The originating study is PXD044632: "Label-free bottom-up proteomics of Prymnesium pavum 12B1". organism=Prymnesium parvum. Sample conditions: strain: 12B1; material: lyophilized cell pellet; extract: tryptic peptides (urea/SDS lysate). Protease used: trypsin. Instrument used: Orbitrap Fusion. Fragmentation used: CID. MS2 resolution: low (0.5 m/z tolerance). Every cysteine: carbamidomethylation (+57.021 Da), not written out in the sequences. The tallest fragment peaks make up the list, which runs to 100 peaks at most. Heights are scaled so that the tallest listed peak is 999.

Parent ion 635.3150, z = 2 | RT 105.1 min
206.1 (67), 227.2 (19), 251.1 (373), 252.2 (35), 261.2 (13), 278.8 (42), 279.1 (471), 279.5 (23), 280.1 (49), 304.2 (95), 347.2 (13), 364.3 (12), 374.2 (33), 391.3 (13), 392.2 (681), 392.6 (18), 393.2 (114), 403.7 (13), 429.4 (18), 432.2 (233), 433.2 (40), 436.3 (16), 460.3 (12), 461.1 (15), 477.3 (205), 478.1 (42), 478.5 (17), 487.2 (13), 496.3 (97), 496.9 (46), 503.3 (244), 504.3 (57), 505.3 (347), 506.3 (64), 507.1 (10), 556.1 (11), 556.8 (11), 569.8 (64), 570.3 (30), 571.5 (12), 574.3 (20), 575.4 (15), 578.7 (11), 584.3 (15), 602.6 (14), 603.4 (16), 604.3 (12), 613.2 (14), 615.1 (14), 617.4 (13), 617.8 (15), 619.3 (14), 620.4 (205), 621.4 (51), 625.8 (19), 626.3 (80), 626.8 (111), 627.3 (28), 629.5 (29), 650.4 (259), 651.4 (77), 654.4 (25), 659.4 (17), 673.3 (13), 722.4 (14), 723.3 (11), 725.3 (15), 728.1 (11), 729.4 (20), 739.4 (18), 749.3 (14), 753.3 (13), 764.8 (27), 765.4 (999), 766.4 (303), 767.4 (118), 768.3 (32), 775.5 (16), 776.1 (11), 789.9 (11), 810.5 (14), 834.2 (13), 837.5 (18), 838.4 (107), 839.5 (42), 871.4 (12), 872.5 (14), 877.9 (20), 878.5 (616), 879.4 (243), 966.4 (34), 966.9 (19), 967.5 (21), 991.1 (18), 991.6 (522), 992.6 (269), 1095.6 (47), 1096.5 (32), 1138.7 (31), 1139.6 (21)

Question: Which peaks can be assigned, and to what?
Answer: 251.1 [a2]; 279.1 [b2]; 304.2 [y2]; 374.2 [b3-H2O]; 392.2 [b3]; 432.2 [y3]; 433.2 [y3+i]; 477.3 [a4]; 496.3 [y8^2]; 503.3 [y4]; 504.3 [y4+i]; 505.3 [b4]; 506.3 [b4+i]; 569.8 [y9^2]; 620.4 [b5]; 621.4 [b5+i]; 626.3 [parent-H2O^2]; 650.4 [y5]; 651.4 [y5+i]; 765.4 [y6]; 766.4 [y6+i]; 838.4 [b7]; 839.5 [b7+i]; 878.5 [y7]; 879.4 [y7+i]; 966.4 [b8]; 991.6 [y8]; 992.6 [y8+i]; 1095.6 [b9]; 1096.5 [b9+i]; 1138.7 [y9]; 1139.6 [y9+i]

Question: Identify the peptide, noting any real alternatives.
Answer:
1. MFLIDFAQER	99%

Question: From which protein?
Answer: Glutamate synthase [NADH] (AB1Y20_018047, A0AB34JQM8), residues 446 to 455.

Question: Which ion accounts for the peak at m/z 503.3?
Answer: m/z 503.3 represents y4, namely the last 4 residues (AQER), charge 1+.

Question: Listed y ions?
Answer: y2, y3, y4, y5, y6, y7, y8 and y9.